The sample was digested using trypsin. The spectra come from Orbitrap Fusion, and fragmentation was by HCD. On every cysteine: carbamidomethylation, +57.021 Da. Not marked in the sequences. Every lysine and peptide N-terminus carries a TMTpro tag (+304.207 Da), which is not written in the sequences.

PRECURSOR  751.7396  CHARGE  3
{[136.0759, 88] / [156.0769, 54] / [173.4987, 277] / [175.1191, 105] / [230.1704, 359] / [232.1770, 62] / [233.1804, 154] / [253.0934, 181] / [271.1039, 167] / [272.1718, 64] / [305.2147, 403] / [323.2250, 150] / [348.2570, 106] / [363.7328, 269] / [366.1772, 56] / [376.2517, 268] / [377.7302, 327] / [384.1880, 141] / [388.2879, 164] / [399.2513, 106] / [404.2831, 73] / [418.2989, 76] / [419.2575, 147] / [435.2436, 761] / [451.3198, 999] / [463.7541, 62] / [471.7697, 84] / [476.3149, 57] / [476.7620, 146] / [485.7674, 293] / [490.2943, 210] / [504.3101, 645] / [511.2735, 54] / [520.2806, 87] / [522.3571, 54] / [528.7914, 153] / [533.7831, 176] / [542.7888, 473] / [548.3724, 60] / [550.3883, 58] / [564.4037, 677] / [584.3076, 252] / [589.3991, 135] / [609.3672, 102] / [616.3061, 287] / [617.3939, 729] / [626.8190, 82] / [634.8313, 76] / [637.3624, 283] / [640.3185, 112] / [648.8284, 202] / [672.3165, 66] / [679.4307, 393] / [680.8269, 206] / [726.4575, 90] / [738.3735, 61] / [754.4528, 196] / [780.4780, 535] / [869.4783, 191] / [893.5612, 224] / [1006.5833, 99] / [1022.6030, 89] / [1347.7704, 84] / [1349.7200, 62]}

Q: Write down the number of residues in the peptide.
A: 14 residues in total.

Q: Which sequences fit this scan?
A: AQLHDTNM[+15.9949]ELTDLK - 0.99

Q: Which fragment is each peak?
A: 451.32 y1, 564.40 y2, 679.43 y3, 780.48 y4, 893.56 y5, 1022.60 y6, 376.25 b1, 504.31 b2, 617.39 b3, 754.45 b4, 377.73 b4(2+), 869.48 b5, 435.24 b5(2+), 485.77 b6(2+), 542.79 b7(2+), 616.31 b8(2+), 680.83 b9(2+), 476.76 b6-H2O(2+), 533.78 b7-H2O(2+), 672.32 b9-NH3(2+), 348.26 a1, 476.31 a2, 589.40 a3, 726.46 a4, 253.09 internal-HD, 366.18 internal-LHD, 305.21 tag ion

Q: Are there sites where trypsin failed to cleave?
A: None were missed.